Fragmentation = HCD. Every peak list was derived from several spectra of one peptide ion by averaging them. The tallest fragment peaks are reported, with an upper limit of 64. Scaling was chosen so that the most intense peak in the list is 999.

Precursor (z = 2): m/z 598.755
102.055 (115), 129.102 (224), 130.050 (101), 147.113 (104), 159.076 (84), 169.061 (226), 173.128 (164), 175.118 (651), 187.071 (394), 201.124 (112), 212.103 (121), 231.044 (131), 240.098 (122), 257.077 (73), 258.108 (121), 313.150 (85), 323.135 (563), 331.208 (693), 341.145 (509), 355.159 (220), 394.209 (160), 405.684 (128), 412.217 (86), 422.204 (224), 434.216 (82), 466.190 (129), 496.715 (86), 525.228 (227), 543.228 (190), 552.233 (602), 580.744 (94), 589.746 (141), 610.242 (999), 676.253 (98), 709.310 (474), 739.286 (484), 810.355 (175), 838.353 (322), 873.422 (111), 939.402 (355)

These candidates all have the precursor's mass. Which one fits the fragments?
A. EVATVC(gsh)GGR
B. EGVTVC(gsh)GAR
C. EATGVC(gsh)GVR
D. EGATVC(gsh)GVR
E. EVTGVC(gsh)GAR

The answer is D.

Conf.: firm
Peak annotations: a1 102.06, a2 159.08, b2-H2O 169.06, int TV-CO 173.13, y1 175.12, b2 187.07, int TV 201.12, b3-H2O 240.10, b3 258.11, y3 331.21, b4-H2O 341.15, y7-H2O^2 496.72, y8-H2O^2 525.23, precursor-H2O^2 589.75, y4 739.29, y5 838.35, y6 939.40